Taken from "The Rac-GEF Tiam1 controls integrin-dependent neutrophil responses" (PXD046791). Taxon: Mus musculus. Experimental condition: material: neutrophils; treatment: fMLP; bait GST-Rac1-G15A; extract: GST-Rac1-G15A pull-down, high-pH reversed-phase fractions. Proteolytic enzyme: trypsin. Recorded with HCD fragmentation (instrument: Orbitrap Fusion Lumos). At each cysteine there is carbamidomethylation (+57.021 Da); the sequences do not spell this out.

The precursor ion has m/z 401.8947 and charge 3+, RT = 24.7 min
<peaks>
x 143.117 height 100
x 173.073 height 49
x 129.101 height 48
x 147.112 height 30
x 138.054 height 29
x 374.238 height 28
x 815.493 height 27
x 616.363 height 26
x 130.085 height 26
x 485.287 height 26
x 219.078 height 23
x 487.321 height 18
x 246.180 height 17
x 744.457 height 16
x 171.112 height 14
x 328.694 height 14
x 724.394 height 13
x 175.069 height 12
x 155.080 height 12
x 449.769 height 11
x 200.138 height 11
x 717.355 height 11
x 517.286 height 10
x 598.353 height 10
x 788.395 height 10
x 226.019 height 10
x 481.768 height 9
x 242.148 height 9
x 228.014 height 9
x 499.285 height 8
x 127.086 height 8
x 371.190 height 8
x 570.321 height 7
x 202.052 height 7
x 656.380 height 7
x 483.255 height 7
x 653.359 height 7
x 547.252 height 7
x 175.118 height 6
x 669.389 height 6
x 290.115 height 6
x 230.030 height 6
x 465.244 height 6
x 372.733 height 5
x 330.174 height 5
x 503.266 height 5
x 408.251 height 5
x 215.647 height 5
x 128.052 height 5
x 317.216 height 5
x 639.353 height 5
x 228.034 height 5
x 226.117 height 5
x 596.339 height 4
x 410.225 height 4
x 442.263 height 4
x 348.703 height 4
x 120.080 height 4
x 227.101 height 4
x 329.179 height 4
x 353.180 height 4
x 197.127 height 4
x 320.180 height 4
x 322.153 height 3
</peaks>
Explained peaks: y1 +K at 147.112, y2 +V at 246.180, y3 +A at 317.216, y4 +G at 374.238, y5 +I at 487.321, y6 +E at 616.363, y7 +K at 744.457, y7++ at 372.733, y8 +A at 815.493, y8++ at 408.251, y9++ +M(ox) at 481.768, y10++ +A at 517.286, b2 +GL at 171.112, b3 +A at 242.148, b7 at 717.355, y1-H2O at 129.101, y1-NH3 at 130.085, y6-H2O at 598.353, y9-CH4SO++ at 449.769, y10-CH4SO++ at 485.287, b7-CH4SO at 653.359, a2 at 143.117, internal AK at 200.138, internal AM(ox) at 219.078, internal AM(ox)A at 290.115, internal AKE at 329.179, internal EIGA at 371.190, internal AKEI at 442.263
Possible peptides:
#1 GLAM(ox)AKEIGAVK	99%
Formula: C52H94N14O16S
Error: -5.8 ppm
Share of listed intensity explained: 63%
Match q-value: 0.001
Species: Mus musculus
Peptide ends: one end was not made by the enzyme
Order taken from the database: G1-L2